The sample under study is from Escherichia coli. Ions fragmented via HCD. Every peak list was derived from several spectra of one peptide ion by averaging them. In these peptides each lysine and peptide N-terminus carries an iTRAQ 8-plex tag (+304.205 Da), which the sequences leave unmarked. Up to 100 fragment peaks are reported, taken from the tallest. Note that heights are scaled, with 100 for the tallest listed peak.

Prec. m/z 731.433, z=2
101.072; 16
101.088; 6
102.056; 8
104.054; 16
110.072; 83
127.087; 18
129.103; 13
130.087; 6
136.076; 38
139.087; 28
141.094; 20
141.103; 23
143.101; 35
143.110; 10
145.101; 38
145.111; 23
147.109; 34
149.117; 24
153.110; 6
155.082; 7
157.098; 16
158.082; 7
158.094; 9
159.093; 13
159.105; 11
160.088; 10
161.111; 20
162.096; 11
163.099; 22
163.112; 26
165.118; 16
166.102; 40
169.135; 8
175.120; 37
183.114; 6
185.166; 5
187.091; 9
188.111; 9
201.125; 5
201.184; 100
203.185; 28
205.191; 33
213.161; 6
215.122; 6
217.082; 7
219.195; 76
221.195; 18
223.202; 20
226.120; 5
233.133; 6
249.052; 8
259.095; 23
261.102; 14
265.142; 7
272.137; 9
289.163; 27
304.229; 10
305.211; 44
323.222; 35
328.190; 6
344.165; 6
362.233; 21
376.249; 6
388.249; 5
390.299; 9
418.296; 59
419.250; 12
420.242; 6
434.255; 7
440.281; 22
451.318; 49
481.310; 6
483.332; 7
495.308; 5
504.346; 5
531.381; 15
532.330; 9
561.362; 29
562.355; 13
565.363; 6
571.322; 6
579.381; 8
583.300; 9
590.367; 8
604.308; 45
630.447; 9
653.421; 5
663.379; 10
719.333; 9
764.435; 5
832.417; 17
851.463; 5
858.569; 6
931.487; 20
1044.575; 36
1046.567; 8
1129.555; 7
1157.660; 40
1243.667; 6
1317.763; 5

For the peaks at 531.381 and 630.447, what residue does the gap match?
The match is valine (V): gap 99.066, residue mass 99.068.

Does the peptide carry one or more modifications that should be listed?
No.

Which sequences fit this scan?
IIVIDVSENR, 99%

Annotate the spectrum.
102.06: Imm-E, 158.09: y_1-NH3, 175.12: y_1, 272.14: y_2-NH3, 289.16: y_2, 305.21: whole tag, 390.30: a_1, 418.30: b_1, 531.38: b_2, 604.31: y_5, 630.45: b_3, 719.33: y_6, 832.42: y_7, 858.57: b_5, 931.49: y_8, 1044.58: y_9

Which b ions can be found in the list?
b1, b2, b3 and b5.

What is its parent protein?
Peptide deformylase (def, P0A6K3), residues 58 to 67.

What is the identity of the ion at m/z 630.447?
The peak at m/z 630.447 comes from b_3, that is, the first 3 residues (IIV), charge 1+.